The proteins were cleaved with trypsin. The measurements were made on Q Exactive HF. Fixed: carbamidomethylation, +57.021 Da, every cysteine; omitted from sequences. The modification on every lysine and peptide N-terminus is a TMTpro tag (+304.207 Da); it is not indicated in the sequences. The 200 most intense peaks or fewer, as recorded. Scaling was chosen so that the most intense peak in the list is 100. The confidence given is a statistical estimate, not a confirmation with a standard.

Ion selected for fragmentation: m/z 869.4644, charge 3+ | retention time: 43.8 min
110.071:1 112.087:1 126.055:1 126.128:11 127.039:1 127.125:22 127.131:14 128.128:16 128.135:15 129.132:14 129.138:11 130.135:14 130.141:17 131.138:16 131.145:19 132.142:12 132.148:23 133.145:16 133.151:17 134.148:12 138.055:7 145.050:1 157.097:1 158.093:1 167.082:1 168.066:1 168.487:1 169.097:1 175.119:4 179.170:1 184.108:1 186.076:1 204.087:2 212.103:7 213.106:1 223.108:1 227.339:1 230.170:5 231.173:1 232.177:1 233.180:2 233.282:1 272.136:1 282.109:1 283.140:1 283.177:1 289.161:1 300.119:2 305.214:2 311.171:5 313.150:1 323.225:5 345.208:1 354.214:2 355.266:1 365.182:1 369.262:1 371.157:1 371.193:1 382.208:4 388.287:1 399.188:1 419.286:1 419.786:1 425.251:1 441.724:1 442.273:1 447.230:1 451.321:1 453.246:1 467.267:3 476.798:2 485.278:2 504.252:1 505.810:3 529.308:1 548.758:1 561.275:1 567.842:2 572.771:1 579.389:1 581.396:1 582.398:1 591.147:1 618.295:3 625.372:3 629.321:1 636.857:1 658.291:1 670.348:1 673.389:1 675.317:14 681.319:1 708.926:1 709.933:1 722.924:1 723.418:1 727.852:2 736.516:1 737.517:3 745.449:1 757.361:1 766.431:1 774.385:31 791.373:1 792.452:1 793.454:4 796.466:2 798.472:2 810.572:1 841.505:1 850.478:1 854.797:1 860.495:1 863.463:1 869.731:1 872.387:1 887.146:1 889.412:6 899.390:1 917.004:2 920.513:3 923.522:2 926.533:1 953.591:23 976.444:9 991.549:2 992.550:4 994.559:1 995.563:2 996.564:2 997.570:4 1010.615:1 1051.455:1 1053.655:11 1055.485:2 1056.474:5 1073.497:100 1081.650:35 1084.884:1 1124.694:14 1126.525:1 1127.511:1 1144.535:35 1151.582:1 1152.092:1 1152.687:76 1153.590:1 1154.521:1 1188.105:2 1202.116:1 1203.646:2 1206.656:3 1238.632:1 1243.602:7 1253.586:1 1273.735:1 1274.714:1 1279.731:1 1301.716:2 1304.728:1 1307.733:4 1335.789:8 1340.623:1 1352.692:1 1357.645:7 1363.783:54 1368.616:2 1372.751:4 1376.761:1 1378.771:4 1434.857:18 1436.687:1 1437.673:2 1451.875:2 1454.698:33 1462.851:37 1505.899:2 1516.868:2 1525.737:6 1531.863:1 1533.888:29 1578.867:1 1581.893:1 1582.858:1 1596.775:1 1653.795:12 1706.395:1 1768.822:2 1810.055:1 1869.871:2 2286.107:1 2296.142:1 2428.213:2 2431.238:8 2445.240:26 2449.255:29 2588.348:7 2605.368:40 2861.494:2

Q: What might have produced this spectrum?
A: KTDGAAPNVAPSDVGGGGGTNR (very strong)

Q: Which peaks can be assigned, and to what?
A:
175.12: y1
289.16: y2
447.23: y4
504.25: y5
561.28: y6
618.30: y7
675.32: y8
774.39: y9
889.41: y10
976.44: y11
1073.50: y12
1144.54: y13
572.77: y13++
1243.60: y14
1357.65: y15
1454.70: y16
727.85: y16++
1525.74: y17
1596.78: y18
1653.80: y19
1768.82: y20
1869.87: y21
737.52: b1
369.26: b1++
419.79: b2++
953.59: b3
1010.62: b4
505.81: b4++
1081.65: b5
1152.69: b6
625.37: b7++
1363.78: b8
1462.85: b9
1533.89: b10
917.00: b13++
158.09: y1-NH3
272.14: y2-NH3
658.29: y8-NH3
757.36: y9-NH3
872.39: y10-NH3
1055.49: y12-H2O
1056.47: y12-NH3
1126.53: y13-H2O
1127.51: y13-NH3
1340.62: y15-NH3
1436.69: y16-H2O
1437.67: y16-NH3
567.84: b6-H2O++
673.39: b8-H2O++
722.92: b9-H2O++
1516.87: b10-NH3
850.48: b12-H2O++
810.57: a2
1053.66: a5
1124.69: a6
1335.79: a8
1434.86: a9
1505.90: a10
863.46: prec-H2O+++
157.10: VG internal
169.10: AP internal
184.11: PN-CO internal
212.10: PN internal
282.11: PSD-H2O internal
283.14: APN internal
300.12: PSD internal
311.17: PNV internal
371.16: APSD internal
382.21: APNV internal
399.19: PSDV internal
112.09: immonium R-NH3
305.21: tag ion
126.13: reporter
127.13: reporter
127.13: reporter
128.13: reporter
128.14: reporter
129.13: reporter
129.14: reporter
130.14: reporter
130.14: reporter
131.14: reporter
131.15: reporter
132.14: reporter
132.15: reporter
133.15: reporter
133.15: reporter
134.15: reporter
213.11: PN internal isotope